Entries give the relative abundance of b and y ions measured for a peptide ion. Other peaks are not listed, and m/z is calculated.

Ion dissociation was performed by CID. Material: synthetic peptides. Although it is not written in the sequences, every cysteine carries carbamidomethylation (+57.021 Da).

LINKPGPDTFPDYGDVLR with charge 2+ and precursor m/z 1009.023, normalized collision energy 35
288.203	1	y2
341.218	4	b3
387.271	8	y3
469.313	3	b4
502.298	1	y4
541.269	1	y9 2+
542.295	1	b10 2+
559.320	2	y5
566.366	3	b5
623.388	2	b6
648.335	1	b12 2+
649.307	1	y11 2+
720.440	2	b7
722.383	49	y6
726.344	3	y13 2+
758.378	1	b14 2+
774.870	14	y14 2+
815.891	1	b15 2+
835.467	20	b8
837.410	8	y7
838.918	13	y15 2+
865.425	36	b16 2+
895.939	54	y16 2+
934.463	26	y8
936.515	10	b9
952.481	7	y17 2+
1081.531	7	y9
1083.583	9	b10
1180.636	12	b11
1182.579	30	y10
1295.663	33	b12
1297.606	9	y11
1394.659	9	y12
1451.680	7	y13
1458.726	1	b13
1548.733	100	y14
1630.775	7	b15
1676.828	1	y15
1729.843	1	b16
1790.871	2	y16
1842.927	2	b17

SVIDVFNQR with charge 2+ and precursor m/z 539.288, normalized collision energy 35
175.119	2	y1
187.108	15	b2
300.192	12	b3
303.178	6	y2
332.182	1	y5 2+
389.696	1	y6 2+
415.219	11	b4
417.220	24	y3
446.238	100	y7 2+
514.287	28	b5
564.289	69	y4
661.356	10	b6
663.357	19	y5
775.398	3	b7
778.384	48	y6
891.468	41	y7
903.457	2	b8

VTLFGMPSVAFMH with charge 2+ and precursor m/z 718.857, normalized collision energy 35
287.117	1	y2
314.207	2	b3
346.165	1	y6 2+
394.692	1	y7 2+
434.186	6	y3
460.212	1	y8 2+
461.276	6	b4
505.223	7	y4
518.297	4	b5
562.257	3	y10 2+
604.291	6	y5
618.799	26	y11 2+
649.338	34	b6
669.323	5	y12 2+
691.323	53	y6
746.391	1	b7
788.376	100	y7
833.423	1	b8
919.416	13	y8
932.491	3	b9
976.438	46	y9
1003.528	3	b10
1123.506	23	y10
1150.597	1	b11
1236.590	3	y11
1281.637	4	b12
1337.638	1	y12

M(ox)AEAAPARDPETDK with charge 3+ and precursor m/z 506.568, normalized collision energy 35
147.113	1	y1
219.080	22	b2
262.140	1	y2
295.145	1	y5 2+
348.122	19	b3
363.187	5	y3
407.697	1	b8 2+
419.159	5	b4
430.709	2	y7 2+
465.211	16	b9 2+
466.228	4	y8 2+
490.197	6	b5
492.230	2	y4
514.754	53	y9 2+
550.273	19	y10 2+
578.259	2	b11 2+
585.791	100	y11 2+
589.283	34	y5
628.782	3	b12 2+
650.312	76	y12 2+
658.286	2	b7
685.831	41	y13 2+
686.296	41	b13 2+
929.415	1	b9
931.448	1	y8
1028.501	1	y9
1155.510	1	b11